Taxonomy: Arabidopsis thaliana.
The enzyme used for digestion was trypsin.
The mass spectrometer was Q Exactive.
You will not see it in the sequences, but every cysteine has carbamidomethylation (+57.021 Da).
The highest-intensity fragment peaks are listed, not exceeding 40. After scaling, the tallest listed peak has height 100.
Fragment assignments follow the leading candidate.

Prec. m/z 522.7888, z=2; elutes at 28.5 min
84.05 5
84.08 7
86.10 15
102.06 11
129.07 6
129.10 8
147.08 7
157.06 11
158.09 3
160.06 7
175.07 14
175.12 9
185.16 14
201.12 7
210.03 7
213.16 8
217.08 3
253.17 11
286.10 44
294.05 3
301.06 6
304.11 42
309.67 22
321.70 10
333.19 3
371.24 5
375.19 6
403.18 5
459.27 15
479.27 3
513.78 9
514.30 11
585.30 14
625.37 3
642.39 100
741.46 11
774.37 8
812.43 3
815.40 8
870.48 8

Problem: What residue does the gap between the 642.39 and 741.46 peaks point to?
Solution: For a gap of 99.07, the match is valine (V), with residue mass 99.07.

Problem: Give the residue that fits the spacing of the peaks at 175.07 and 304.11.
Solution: With a residue mass of 129.04, glutamate (E) matches the gap of 129.04.

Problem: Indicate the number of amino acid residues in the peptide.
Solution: The peptide is 9 residues long.

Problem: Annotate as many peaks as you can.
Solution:
84.05,immonium E-H2O
84.08,immonium K-NH3
86.10,immonium L/I
102.06,immonium E
129.10,y1-H2O
147.08,a2
157.06,b2-H2O
175.07,b2
217.08,SE internal
286.10,b3-H2O
304.11,b3
321.70,y5++
371.24,y6++
375.19,a4
403.18,b4
479.27,y8++
513.78,parent-H2O++
625.37,y5-NH3
642.39,y5
741.46,y6

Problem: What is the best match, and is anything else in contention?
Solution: {"SSEVPIREK": "secure"}